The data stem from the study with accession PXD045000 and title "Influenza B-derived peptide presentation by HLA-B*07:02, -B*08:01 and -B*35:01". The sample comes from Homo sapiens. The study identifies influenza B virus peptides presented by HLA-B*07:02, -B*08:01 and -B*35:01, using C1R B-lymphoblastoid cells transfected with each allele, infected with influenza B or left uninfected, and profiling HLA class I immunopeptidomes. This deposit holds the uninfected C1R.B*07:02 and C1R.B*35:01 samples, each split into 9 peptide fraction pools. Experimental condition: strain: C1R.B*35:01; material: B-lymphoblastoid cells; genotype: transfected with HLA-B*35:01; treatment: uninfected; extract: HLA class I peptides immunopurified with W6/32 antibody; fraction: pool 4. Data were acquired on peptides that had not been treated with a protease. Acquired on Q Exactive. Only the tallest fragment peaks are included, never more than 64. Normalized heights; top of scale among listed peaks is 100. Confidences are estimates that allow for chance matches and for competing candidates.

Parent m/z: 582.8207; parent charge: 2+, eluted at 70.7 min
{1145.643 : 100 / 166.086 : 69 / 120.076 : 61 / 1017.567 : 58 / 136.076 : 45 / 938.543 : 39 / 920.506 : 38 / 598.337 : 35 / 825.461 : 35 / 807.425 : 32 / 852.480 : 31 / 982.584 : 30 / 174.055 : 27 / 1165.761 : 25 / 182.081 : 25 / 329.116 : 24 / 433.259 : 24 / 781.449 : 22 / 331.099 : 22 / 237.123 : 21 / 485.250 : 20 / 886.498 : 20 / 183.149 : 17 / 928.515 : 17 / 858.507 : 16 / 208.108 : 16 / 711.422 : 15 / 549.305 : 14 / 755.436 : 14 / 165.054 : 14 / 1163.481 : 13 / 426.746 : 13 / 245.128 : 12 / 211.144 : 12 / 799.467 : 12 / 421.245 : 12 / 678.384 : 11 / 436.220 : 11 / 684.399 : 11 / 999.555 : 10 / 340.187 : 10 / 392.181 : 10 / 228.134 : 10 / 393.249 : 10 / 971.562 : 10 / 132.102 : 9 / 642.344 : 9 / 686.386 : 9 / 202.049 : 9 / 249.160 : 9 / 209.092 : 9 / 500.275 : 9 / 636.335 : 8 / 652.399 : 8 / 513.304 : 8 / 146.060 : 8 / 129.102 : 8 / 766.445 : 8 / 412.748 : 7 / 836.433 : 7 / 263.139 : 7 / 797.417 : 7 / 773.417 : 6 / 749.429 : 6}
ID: FPLEKALEAF, probability 99%
Modifications: none; Molecular formula: C57H85N11O15; Precursor error: +3.6 ppm; Share of listed intensity explained: 26%; Bonds covered: 8 of 9; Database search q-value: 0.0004; Protein: Sorbitol dehydrogenase (SORD, Q00796); Position in protein: 326-335; Organism: Homo sapiens; Observed mass: 1163.627 Da; Stretches of unproven order: K5-A6
Identified fragments:
{1145.643 : 100 [n/a] / 166.086 : 69 [y1] / 120.076 : 61 [n/a] / 1017.567 : 58 [y9] / 136.076 : 45 [n/a] / 938.543 : 39 [n/a] / 920.506 : 38 [y8] / 598.337 : 35 [n/a] / 825.461 : 35 [n/a] / 807.425 : 32 [y7] / 852.480 : 31 [n/a] / 982.584 : 30 [n/a] / 174.055 : 27 [n/a] / 1165.761 : 25 [n/a] / 182.081 : 25 [n/a] / 329.116 : 24 [n/a] / 433.259 : 24 [n/a] / 781.449 : 22 [n/a] / 331.099 : 22 [n/a] / 237.123 : 21 [y2] / 485.250 : 20 [n/a] / 886.498 : 20 [n/a] / 183.149 : 17 [n/a] / 928.515 : 17 [b8] / 858.507 : 16 [n/a] / 208.108 : 16 [n/a] / 711.422 : 15 [n/a] / 549.305 : 14 [n/a] / 755.436 : 14 [n/a] / 165.054 : 14 [n/a] / 1163.481 : 13 [n/a] / 426.746 : 13 [n/a] / 245.128 : 12 [b2] / 211.144 : 12 [n/a] / 799.467 : 12 [b7] / 421.245 : 12 [n/a] / 678.384 : 11 [y6] / 436.220 : 11 [n/a] / 684.399 : 11 [n/a] / 999.555 : 10 [b9] / 340.187 : 10 [int PLE] / 392.181 : 10 [n/a] / 228.134 : 10 [n/a] / 393.249 : 10 [n/a] / 971.562 : 10 [a9] / 132.102 : 9 [n/a] / 642.344 : 9 [n/a] / 686.386 : 9 [b6] / 202.049 : 9 [n/a] / 249.160 : 9 [n/a] / 209.092 : 9 [n/a] / 500.275 : 9 [b9²⁺] / 636.335 : 8 [n/a] / 652.399 : 8 [int PLEKAL] / 513.304 : 8 [n/a] / 146.060 : 8 [n/a] / 129.102 : 8 [n/a] / 766.445 : 8 [n/a] / 412.748 : 7 [n/a] / 836.433 : 7 [n/a] / 263.139 : 7 [n/a] / 797.417 : 7 [n/a] / 773.417 : 6 [n/a] / 749.429 : 6 [n/a]}